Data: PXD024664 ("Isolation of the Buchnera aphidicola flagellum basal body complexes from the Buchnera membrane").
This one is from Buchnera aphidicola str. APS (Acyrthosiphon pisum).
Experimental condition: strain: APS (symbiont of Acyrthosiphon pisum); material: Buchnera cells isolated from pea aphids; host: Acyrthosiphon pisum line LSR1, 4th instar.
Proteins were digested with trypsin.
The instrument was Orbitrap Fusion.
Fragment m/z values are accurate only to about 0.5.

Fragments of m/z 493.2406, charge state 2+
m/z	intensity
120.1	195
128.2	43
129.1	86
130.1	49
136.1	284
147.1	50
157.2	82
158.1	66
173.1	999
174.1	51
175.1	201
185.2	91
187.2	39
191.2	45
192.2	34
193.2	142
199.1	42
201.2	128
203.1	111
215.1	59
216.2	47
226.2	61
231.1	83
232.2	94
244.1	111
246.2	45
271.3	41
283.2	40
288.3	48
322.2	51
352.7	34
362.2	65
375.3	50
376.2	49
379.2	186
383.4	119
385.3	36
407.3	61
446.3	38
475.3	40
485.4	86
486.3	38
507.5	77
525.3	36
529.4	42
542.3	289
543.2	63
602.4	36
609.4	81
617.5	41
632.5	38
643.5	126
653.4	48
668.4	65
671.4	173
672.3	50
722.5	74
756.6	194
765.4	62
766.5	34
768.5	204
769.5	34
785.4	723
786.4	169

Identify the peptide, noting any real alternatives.
SLNEYFGR
ID confidence: 99%

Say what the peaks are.
175.1 (y1), 232.2 (y2), 379.2 (y3), 542.3 (y4), 671.4 (y5), 785.4 (y6), 201.2 (b2), 157.2 (y1-H2O), 215.1 (y2-NH3), 525.3 (y4-NH3), 768.5 (y6-NH3), 173.1 (a2), 120.1 (F immonium), 136.1 (Y immonium), 543.2 (y4 isotope), 672.3 (y5 isotope), 769.5 (y6-NH3 isotope), 786.4 (y6 isotope)

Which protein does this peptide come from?
Small ribosomal subunit protein uS9 (rpsI, P57470), residues 34 to 41.

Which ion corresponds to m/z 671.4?
You are looking at y5 at m/z 671.4, which corresponds to the last 5 residues (EYFGR), charge 1+.